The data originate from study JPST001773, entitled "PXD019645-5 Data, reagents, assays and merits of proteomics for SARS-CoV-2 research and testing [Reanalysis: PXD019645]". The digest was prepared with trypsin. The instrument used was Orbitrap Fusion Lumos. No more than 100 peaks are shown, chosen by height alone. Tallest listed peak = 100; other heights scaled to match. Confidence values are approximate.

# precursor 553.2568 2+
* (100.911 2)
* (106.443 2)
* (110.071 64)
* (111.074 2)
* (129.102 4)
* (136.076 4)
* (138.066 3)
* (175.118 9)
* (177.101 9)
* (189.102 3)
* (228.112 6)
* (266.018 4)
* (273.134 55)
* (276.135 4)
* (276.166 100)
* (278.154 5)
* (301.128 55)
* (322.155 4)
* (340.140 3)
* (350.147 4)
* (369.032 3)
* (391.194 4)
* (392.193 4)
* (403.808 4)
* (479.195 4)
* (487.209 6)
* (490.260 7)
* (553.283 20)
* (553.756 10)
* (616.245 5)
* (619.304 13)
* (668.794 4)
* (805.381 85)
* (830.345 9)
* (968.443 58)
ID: HYWEVDTR (confidence 99%)
Formula: C50H68N14O15
Theoretical neutral mass: 1104.4989 Da
Error: +0.2 ppm
Cleavages seen: 7 of 7
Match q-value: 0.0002
Observed mass: 1104.499 Da
Stretches of unproven order: none
Marked peaks: imm. H 110.07, imm. H iso1 111.07, imm. Y 136.08, y1 175.12, a2 273.13, y2 276.17, b2 301.13, internal-YW-CO 322.16, internal-YW 350.15, y3 391.19, b3 487.21, y4 490.26, b4 616.25, y5 619.30, y6 805.38, b6 830.35, y7 968.44